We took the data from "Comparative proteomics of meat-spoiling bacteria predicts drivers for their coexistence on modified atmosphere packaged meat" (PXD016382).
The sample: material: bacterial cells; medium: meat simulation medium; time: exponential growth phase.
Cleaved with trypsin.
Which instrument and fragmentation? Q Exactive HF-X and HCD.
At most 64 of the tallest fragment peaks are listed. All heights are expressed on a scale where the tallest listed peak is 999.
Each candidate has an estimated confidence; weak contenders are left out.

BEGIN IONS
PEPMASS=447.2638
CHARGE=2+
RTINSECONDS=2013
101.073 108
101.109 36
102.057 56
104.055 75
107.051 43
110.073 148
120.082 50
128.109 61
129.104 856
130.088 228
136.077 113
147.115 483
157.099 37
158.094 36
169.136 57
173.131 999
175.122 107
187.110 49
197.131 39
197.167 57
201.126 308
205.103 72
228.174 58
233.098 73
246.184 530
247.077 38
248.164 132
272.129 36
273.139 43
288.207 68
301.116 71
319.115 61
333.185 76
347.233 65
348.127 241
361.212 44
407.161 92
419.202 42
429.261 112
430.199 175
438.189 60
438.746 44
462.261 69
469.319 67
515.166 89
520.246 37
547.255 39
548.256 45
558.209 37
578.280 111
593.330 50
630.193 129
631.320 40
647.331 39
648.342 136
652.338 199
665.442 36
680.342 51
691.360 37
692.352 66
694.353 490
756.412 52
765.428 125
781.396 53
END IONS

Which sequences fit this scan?
KLSGFDVK (very high, 99%)

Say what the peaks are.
[(129.10, "y1-H2O"), (246.18, "y2"), (147.12, "y1"), (130.09, "y1-NH3"), (652.34, "y6"), (648.34, "b6"), (765.43, "y7"), (407.16, "internal SGFD"), (228.17, "y2-H2O"), (120.08, "imm. F"), (438.75, "precursor-NH3++"), (361.21, "y3"), (631.32, "b6-NH3"), (101.11, "a1")]

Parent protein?
Phosphoglycerate dehydrogenase (KII88_07140, A0AB35G0J6, Leuconostoc gelidum), residues 159 to 166; the same sequence is also encoded elsewhere (other genes: 2).